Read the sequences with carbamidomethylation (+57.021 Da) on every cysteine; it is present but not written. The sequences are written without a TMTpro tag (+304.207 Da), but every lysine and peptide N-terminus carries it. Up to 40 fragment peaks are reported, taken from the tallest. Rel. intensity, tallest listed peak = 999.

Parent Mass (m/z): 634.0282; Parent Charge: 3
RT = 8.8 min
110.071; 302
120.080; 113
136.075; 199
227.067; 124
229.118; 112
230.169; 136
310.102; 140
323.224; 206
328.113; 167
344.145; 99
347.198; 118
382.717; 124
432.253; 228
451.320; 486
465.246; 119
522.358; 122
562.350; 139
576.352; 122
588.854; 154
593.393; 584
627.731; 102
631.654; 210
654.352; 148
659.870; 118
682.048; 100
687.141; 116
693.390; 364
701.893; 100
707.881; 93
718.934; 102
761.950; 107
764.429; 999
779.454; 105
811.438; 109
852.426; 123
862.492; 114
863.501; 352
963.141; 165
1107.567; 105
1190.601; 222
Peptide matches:
#1 SLGMAVEDTVAAK (0.99)
Elemental formula: C70[13C]14H144N16[15N]4O26S | Error: -0.2 ppm | Intensity explained: 47% | Source protein: Ketimine reductase mu-crystallin (CRYM, Q14894) | Residues: 292-304 | Order taken from the database: S1-G3, E7-D8, T9-V10
Marked peaks:
mz,ion
229.118,int VE
344.145,int VED
451.320,y1+
522.358,y2+
562.350,b3+
593.393,y3+
693.390,b4+
764.429,b5+
863.501,b6+
1107.567,b8+
1190.601,b9-H2O+

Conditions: Source organism: Homo sapiens. Experimental condition: run type: fraction series; material: spinal cord tissue; extract: high-pH reversed-phase peptide fraction; fraction: 86. For digestion, trypsin was used. Spectra were acquired by HCD fragmentation; the instrument was Orbitrap Astral.